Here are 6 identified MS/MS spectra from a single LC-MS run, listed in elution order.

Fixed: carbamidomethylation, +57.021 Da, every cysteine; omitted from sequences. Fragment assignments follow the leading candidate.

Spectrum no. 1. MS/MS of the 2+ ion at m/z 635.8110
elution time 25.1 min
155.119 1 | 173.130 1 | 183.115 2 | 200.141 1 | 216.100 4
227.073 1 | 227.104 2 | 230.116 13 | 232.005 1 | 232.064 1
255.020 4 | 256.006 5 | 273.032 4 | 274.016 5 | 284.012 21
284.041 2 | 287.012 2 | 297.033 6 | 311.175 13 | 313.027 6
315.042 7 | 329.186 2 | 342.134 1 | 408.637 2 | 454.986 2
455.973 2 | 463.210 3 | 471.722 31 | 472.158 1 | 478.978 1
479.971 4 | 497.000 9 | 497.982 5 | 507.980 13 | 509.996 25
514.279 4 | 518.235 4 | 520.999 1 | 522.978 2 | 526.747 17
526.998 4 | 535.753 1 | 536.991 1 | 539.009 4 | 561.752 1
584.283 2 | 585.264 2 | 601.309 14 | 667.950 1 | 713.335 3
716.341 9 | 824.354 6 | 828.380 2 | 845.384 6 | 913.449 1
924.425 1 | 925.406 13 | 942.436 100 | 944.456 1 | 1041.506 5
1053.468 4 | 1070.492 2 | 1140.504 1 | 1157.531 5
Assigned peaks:
| m/z | ion |
|---|---|
| 230.116 | y2 |
| 514.279 | y4 |
| 601.309 | y5 |
| 716.341 | y6 |
| 845.384 | y7 |
| 942.436 | y8 |
| 471.722 | y8 2+ |
| 1070.492 | y9 |
| 535.753 | y9 2+ |
| 1157.531 | y10 |
| 329.186 | b3 |
| 913.449 | b8 |
| 1041.506 | b9 |
| 584.283 | y5-NH3 |
| 924.425 | y8-H2O |
| 925.406 | y8-NH3 |
| 463.210 | y8-NH3 2+ |
| 1053.468 | y9-NH3 |
| 526.747 | y9-H2O 2+ |
| 1140.504 | y10-NH3 |
| 183.115 | b2-H2O |
| 311.175 | b3-H2O |
| 173.130 | a2 |
| 216.100 | internal SQ |
| 227.104 | internal PE |
| 342.134 | internal PED |
Call: ISQPEDSRQPN, high
Cleavages seen: 9 of 10
Protein match: SUZ RNA-binding domain-containing (SZRD1, Q7Z422)
Order taken from the database: P10-N11

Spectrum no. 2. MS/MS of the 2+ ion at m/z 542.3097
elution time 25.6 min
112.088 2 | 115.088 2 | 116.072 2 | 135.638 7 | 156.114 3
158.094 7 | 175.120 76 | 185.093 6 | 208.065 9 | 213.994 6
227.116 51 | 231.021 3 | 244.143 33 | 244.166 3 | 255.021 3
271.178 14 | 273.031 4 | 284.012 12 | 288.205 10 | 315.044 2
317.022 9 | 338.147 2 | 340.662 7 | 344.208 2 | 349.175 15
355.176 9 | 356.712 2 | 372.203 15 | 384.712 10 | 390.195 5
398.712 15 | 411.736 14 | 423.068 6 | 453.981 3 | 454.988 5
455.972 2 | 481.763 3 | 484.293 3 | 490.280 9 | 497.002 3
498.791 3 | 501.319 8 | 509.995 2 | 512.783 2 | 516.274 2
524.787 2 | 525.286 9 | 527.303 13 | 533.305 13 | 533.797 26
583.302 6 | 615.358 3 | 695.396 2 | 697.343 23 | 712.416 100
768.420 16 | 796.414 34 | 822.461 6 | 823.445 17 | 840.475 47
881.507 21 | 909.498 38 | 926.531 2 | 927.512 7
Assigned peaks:
| m/z | ion |
|---|---|
| 175.120 | y1 |
| 288.205 | y2 |
| 501.319 | y4 |
| 615.358 | y5 |
| 712.416 | y6 |
| 356.712 | y6 2+ |
| 840.475 | y7 |
| 498.791 | y8 2+ |
| 244.143 | b2 |
| 372.203 | b3 |
| 583.302 | b5 |
| 697.343 | b6 |
| 349.175 | b6 2+ |
| 796.414 | b7 |
| 398.712 | b7 2+ |
| 909.498 | b8 |
| 158.094 | y1-NH3 |
| 271.178 | y2-NH3 |
| 484.293 | y4-NH3 |
| 695.396 | y6-NH3 |
| 823.445 | y7-NH3 |
| 490.280 | y8-NH3 2+ |
| 227.116 | b2-NH3 |
| 355.176 | b3-NH3 |
| 340.662 | b6-NH3 2+ |
| 390.195 | b7-NH3 2+ |
| 344.208 | a3 |
| 768.420 | a7 |
| 881.507 | a8 |
| 533.305 | p-H2O 2+ |
| 533.797 | p-NH3 2+ |
| 112.088 | imm R-NH3 |
Call: SRQPNNVIR, high
Cleavages seen: 8 of 8
Protein match: SUZ RNA-binding domain-containing (SZRD1, Q7Z422)
Order taken from the database: none

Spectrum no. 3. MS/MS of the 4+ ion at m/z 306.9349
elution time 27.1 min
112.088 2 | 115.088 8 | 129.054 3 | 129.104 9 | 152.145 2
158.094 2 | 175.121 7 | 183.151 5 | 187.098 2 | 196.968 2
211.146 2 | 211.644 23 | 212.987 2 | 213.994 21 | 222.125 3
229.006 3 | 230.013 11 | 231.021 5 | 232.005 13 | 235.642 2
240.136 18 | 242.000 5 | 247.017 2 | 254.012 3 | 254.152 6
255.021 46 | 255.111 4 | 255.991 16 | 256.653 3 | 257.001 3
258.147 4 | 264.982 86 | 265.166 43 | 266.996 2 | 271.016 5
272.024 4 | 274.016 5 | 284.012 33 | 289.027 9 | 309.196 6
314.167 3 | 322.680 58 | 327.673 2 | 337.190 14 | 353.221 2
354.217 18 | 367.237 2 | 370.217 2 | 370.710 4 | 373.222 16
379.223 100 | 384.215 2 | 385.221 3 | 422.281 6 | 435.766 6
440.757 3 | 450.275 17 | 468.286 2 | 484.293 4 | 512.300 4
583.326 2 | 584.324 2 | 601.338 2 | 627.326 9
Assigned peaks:
| m/z | ion |
|---|---|
| 175.121 | y1 |
| 373.222 | y3 |
| 265.166 | y4 2+ |
| 322.680 | y5 2+ |
| 379.223 | y6 2+ |
| 435.766 | y7 2+ |
| 484.293 | y8 2+ |
| 258.147 | b2 |
| 468.286 | b4 |
| 158.094 | y1-NH3 |
| 512.300 | y4-NH3 |
| 256.653 | y4-NH3 2+ |
| 627.326 | y5-NH3 |
| 314.167 | y5-NH3 2+ |
| 370.217 | y6-H2O 2+ |
| 370.710 | y6-NH3 2+ |
| 240.136 | b2-H2O |
| 337.190 | b3-H2O |
| 450.275 | b4-H2O |
| 183.151 | internal PI-CO |
| 211.146 | internal PI |
| 385.221 | internal LDR |
| 112.088 | imm R-NH3 |
Call: EKPILDRPTR, high
Cleavages seen: 7 of 9
Protein match: SUZ RNA-binding domain-containing (SZRD1, Q7Z422)
Order taken from the database: E1-K2, P8-T9

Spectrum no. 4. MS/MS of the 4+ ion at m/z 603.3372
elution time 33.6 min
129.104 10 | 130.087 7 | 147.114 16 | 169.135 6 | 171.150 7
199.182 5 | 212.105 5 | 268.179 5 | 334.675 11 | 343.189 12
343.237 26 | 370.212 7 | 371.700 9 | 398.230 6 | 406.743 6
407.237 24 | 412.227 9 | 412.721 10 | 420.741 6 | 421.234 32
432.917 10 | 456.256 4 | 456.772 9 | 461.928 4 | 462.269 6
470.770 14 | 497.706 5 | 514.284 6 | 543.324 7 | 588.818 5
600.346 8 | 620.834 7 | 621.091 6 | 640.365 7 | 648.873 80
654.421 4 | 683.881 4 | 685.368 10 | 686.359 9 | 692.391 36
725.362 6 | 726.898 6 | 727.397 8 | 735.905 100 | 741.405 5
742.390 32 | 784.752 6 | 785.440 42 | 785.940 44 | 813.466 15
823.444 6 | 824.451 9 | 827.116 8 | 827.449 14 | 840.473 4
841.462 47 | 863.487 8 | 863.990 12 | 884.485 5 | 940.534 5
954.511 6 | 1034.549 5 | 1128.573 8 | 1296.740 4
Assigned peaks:
| m/z | ion |
|---|---|
| 147.114 | y1 |
| 343.237 | y3 |
| 654.421 | y6 |
| 543.324 | y10 2+ |
| 600.346 | y11 2+ |
| 1296.740 | y12 |
| 648.873 | y12 2+ |
| 432.917 | y12 3+ |
| 692.391 | y13 2+ |
| 461.928 | y13 3+ |
| 735.905 | y14 2+ |
| 785.440 | y15 2+ |
| 863.487 | y17 2+ |
| 685.368 | b6 |
| 343.189 | b6 2+ |
| 742.390 | b7 |
| 371.700 | b7 2+ |
| 841.462 | b8 |
| 421.234 | b8 2+ |
| 940.534 | b9 |
| 470.770 | b9 2+ |
| 514.284 | b10 2+ |
| 1034.549 | b20 2+ |
| 129.104 | y1-H2O |
| 130.087 | y1-NH3 |
| 640.365 | y12-NH3 2+ |
| 683.881 | y13-NH3 2+ |
| 726.898 | y14-H2O 2+ |
| 727.397 | y14-NH3 2+ |
| 268.179 | b2-NH3 |
| 334.675 | b6-NH3 2+ |
| 725.362 | b7-NH3 |
| 823.444 | b8-H2O |
| 412.227 | b8-H2O 2+ |
| 412.721 | b8-NH3 2+ |
| 813.466 | a8 |
| 212.105 | internal PN |
| 785.940 | y15 2+ isotope |
| 863.990 | y17 2+ isotope |
Call: KRPTSN[Deamidated]GVVSSPNSTSRPTLPVK, high
Cleavages seen: 11 of 22
Protein match: SUZ RNA-binding domain-containing (SZRD1, Q7Z422)
Order taken from the database: K1-N6, S14-R17, P18-L20, P21-V22

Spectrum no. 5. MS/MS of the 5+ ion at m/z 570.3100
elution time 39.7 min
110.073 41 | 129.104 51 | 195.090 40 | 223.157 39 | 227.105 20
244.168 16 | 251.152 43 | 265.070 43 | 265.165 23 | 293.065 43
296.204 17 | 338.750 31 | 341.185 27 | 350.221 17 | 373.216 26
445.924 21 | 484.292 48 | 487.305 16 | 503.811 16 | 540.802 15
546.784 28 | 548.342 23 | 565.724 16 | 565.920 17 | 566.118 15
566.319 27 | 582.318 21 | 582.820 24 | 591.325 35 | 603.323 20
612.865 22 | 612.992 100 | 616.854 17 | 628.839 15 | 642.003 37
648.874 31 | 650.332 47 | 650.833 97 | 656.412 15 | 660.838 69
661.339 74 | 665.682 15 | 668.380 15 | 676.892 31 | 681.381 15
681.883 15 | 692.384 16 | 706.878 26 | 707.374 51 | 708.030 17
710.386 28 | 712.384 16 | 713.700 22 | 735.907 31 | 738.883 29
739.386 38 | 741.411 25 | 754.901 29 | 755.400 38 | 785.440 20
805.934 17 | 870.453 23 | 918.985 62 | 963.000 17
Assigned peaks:
| m/z | ion |
|---|---|
| 265.165 | y4 2+ |
| 484.292 | y8 2+ |
| 548.342 | y9 2+ |
| 612.865 | y10 2+ |
| 676.892 | y11 2+ |
| 741.411 | y12 2+ |
| 805.934 | y13 2+ |
| 870.453 | y14 2+ |
| 918.985 | y15 2+ |
| 612.992 | y15 3+ |
| 642.003 | y16 3+ |
| 665.682 | y17 3+ |
| 713.700 | y19 3+ |
| 668.380 | y11-NH3 2+ |
Call: [Acetyl]-RKRILGSASPEEEQEKPILDRPTR, fairly high
Cleavages seen: 12 of 23
Protein match: SUZ RNA-binding domain-containing (SZRD1, Q7Z422)
Order taken from the database: R1-L5, G6-S7, P17-D20, R21-R24

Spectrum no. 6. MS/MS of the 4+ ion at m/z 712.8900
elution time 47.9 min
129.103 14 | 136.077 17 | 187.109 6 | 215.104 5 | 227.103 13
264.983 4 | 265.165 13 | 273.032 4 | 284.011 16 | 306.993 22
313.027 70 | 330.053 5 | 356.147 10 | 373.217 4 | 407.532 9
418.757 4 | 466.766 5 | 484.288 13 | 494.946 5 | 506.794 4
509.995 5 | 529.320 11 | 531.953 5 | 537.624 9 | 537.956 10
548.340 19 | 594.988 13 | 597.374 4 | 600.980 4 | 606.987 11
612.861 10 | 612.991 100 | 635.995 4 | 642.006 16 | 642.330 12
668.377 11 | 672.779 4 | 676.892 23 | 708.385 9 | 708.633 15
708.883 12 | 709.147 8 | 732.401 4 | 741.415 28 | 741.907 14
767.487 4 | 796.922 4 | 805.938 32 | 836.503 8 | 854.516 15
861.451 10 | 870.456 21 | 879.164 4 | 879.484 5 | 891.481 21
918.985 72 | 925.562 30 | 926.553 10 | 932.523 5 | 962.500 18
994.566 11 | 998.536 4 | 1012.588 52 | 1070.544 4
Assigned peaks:
| m/z | ion |
|---|---|
| 373.217 | y3 |
| 529.320 | y4 |
| 265.165 | y4 2+ |
| 484.288 | y8 2+ |
| 548.340 | y9 2+ |
| 612.861 | y10 2+ |
| 676.892 | y11 2+ |
| 741.415 | y12 2+ |
| 805.938 | y13 2+ |
| 537.624 | y13 3+ |
| 870.456 | y14 2+ |
| 918.985 | y15 2+ |
| 612.991 | y15 3+ |
| 962.500 | y16 2+ |
| 642.006 | y16 3+ |
| 767.487 | b6 |
| 854.516 | b7 |
| 925.562 | b8 |
| 1012.588 | b9 |
| 506.794 | b9 2+ |
| 668.377 | y11-NH3 2+ |
| 732.401 | y12-H2O 2+ |
| 796.922 | y13-H2O 2+ |
| 861.451 | y14-H2O 2+ |
| 418.757 | b7-H2O 2+ |
| 708.385 | p-H2O 4+ |
| 708.633 | p-NH3 4+ |
| 227.103 | internal PE |
| 356.147 | internal PEE |
| 537.956 | y13 3+ isotope |
| 708.883 | p-NH3 4+ isotope |
Call: [Carbamyl]-RKRILGSASPEEEQEKPILDRPTR, fairly high
Cleavages seen: 13 of 23
Protein match: SUZ RNA-binding domain-containing (SZRD1, Q7Z422)
Order taken from the database: R1-G6, P17-D20, P22-R24

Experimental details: The biological source of the sample is Homo sapiens. Peptide fragmentation: HCD.